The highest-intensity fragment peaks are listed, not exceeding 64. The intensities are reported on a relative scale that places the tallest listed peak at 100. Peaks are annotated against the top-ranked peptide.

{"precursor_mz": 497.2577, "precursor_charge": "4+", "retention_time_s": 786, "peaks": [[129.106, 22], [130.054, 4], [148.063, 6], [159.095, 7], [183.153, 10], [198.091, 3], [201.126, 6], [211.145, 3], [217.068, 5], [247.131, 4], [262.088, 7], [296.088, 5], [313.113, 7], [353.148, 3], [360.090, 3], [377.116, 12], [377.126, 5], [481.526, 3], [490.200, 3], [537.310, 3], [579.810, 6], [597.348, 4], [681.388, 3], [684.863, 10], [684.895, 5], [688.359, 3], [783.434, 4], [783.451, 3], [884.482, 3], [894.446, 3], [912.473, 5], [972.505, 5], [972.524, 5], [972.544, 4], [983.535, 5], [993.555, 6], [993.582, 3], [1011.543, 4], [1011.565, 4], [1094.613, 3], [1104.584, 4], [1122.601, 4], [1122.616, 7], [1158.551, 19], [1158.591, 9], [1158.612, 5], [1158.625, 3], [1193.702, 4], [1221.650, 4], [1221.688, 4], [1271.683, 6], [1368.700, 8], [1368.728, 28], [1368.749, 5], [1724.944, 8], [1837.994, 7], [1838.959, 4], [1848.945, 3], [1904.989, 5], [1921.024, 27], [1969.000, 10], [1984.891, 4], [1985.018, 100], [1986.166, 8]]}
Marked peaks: 148.063 y1; 247.131 y2; 688.359 y6; 972.505 y8; 1158.591 y9; 579.810 y9++; 1271.683 y10; 1368.728 y11; 684.863 y11++; 537.310 y13+++; 1724.944 y14; 262.088 b2; 377.116 b3; 490.200 b4; 1838.959 b15; 130.054 y1-H2O; 198.091 b2-CH4SO; 313.113 b3-CH4SO; 360.090 b3-NH3; 681.388 int(PIWQR); 159.095 imm. W
Candidate: M(ox)NDIKPIWQRPSKEVE (99%)
Mods: oxidation on M1
Share of listed intensity explained: 29%
Backbone bonds with an ion: 10 of 15
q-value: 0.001
Protein: Endoplasmin (HSP90B1, P14625)
Measured neutral mass: 1985.002 Da
Order not fixed by the main ion series: M1-N2, Q9-R10, P11-E14

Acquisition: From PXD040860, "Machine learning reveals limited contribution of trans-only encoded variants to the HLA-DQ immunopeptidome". The biological source of the sample is Homo sapiens. Experimental condition: run type: fraction series; strain: IHW09100; material: HLA-homozygous B lymphoblastoid cells; medium: RPMI with 15% fetal bovine serum and sodium pyruvate; extract: HLA-DQ-bound peptides (SPVL3 antibody affinity eluate); fraction: RP-HPLC fraction 20. The peptides went into the measurement without being digested by a protease. These spectra were measured on TripleTOF 5600.